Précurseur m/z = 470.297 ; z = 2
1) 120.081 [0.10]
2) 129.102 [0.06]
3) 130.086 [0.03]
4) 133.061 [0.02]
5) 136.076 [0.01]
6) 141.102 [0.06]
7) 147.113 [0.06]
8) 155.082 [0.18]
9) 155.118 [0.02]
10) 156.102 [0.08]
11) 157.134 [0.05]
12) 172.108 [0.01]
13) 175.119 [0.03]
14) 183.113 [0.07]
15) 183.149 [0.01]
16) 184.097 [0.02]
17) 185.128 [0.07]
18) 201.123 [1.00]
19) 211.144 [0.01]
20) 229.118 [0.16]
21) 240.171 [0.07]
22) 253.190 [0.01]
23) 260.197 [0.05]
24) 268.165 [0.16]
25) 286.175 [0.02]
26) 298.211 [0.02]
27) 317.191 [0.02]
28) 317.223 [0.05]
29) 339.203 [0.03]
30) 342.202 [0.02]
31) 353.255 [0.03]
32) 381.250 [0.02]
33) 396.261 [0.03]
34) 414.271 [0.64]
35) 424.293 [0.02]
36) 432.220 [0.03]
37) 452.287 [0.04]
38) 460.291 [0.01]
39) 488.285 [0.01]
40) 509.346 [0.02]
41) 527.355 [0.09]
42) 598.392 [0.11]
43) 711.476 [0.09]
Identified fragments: y1 +K 147.113; y2 +I 260.197; y4 +PG 414.271; y5 +L 527.355; y6 +A 598.392; y7 +L 711.476; b2 +DI 229.118; b3 +L 342.202; y1-H2O 129.102; y1-NH3 130.086; y4-H2O 396.261; a2 201.123; internal PG 155.082; internal LA-CO 157.134; internal LP-CO 183.149; internal LA 185.128; internal LP 211.144; internal LPG 268.165; internal ILA 298.211; internal ALPG 339.203; internal LPGI 381.250
Match: DILALPGIK, 0.99
Modifications: none
Share of listed intensity explained: 79%
Backbone bonds with an ion: 6 of 8

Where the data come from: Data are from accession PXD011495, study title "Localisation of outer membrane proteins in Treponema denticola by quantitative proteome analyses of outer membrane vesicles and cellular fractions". Organism: Treponema denticola ATCC 35405. Enzyme used for proteolysis: trypsin. The measurements were made on Q Exactive.